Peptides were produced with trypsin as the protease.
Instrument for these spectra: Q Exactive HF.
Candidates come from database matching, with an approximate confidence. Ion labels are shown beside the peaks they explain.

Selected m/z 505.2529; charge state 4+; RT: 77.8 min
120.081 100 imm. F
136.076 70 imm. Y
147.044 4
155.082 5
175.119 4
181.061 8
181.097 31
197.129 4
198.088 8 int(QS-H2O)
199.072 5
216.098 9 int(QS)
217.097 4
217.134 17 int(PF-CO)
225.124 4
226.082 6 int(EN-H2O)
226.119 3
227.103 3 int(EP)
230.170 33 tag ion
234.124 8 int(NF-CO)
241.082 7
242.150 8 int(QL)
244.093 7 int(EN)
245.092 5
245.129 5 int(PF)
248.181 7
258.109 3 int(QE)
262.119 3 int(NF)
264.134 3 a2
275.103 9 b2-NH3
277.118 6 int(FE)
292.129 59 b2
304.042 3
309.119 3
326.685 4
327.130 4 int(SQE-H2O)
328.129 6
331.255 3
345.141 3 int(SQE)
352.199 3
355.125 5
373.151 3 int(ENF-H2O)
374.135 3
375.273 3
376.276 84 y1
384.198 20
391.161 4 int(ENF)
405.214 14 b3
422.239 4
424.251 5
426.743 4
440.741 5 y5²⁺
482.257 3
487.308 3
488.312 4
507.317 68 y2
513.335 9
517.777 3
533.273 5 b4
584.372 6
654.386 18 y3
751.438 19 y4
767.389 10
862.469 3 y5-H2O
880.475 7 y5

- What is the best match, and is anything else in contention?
  YQLQSQENFEPFMK(+229.16) - 99%

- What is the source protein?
  Fatty acid-binding protein, liver (Fabp1, P12710), residues 7 to 20.

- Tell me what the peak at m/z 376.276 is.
  Identity of m/z 376.276: y1 - the last residue (K), charge 1+.

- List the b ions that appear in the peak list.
  b2, b3 and b4.

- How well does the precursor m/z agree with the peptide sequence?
  By calculation the m/z is 505.2527, which means an error of +0.3 ppm.